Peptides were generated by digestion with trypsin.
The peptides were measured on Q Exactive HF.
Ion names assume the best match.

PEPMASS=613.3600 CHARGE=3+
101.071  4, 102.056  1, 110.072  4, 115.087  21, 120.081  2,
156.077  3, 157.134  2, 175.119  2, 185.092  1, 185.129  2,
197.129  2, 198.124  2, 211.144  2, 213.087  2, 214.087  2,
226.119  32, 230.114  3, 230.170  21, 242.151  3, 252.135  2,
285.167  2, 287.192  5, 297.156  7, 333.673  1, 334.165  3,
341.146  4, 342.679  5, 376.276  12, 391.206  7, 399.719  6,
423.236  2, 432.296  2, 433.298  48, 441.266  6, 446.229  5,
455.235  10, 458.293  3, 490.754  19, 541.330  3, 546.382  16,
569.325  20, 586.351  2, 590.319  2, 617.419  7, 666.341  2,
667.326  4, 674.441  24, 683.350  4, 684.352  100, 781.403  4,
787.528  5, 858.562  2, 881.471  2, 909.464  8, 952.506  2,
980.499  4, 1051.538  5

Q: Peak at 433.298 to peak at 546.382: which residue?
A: The interval measures 113.084 and matches leucine or isoleucine (L/I), residue mass 113.084.

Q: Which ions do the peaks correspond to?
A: y1 +K(+229.16) = 376.276, y2 +G = 433.298, y3 +L = 546.382, y4 +A = 617.419, y5 +G = 674.441, y6 +L = 787.528, y7 +A = 858.562, b1 +(+229.16)-G = 287.192, b3 +PG = 441.266, b4 +Q = 569.325, b5 +D = 684.352, b6 +P = 781.403, b7 +Q = 909.464, b8 +A = 980.499, b9 +A = 1051.538, b5-H2O = 666.341, b5-NH3 = 667.326, a4 = 541.330, a7 = 881.471, a8 = 952.506, AL-CO internal = 157.134, DP-CO internal = 185.092, AL internal = 185.129, PQ-CO internal = 198.124, DP internal = 213.087, PQ internal = 226.119, ALG internal = 242.151, PQA internal = 297.156, QDP internal = 341.146, imm. Q = 101.071, whole tag = 230.170

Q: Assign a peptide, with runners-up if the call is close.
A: {"(+229.16)-GPGQDPQAALGALGK(+229.16)": "99%"}

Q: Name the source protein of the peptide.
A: Valine--tRNA ligase (Vars1, Q9Z1Q9), residues 123 to 137.

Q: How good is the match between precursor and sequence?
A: The calculated m/z equals 613.3561; accordingly, the error equals +6.4 ppm.

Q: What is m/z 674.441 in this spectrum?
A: m/z 674.441 corresponds to y5, i.e. the last 5 residues (GALGK), charge 1+.

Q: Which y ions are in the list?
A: y1, y2, y3, y4, y5, y6 and y7.